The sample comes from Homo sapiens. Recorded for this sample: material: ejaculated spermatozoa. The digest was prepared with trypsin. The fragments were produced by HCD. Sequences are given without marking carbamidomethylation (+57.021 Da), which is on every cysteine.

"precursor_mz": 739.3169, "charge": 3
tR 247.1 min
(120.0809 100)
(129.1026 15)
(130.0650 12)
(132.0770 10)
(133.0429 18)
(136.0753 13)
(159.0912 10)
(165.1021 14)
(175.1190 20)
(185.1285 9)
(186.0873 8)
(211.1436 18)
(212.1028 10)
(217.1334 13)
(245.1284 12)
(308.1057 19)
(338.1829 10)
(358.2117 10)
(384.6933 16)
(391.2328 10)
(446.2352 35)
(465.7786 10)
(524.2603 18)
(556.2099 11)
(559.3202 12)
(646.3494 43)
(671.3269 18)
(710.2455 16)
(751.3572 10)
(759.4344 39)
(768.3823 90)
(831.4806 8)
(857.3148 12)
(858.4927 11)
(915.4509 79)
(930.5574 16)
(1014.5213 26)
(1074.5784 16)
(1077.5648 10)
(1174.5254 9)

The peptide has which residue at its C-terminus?
That is arginine (R).

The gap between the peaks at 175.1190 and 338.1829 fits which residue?
Here the gap is 163.0639, a match for tyrosine (Y) with its residue mass of 163.0633.

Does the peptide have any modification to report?
No modifications to list.

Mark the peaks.
120.08 immonium F, 133.04 immonium C(cam), 136.08 immonium Y, 159.09 immonium W, 175.12 y1, 186.09 int(AN), 217.13 int(FP-CO), 245.13 int(FP), 308.11 b2, 338.18 y2, 384.69 y5²⁺, 524.26 y3, 671.33 y4, 710.25 b6, 751.36 y5-NH3, 768.38 y5, 857.31 b7, 915.45 y6, 1014.52 y7

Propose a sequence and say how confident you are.
FCSAEDFANCVFPFWYR
P(correct): 99%

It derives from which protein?
Binder of sperm protein homolog 1 (BSPH1, Q075Z2), residues 81 to 97.

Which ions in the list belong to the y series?
y1, y2, y3, y4, y5, y6 and y7.

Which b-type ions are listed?
b2, b6 and b7.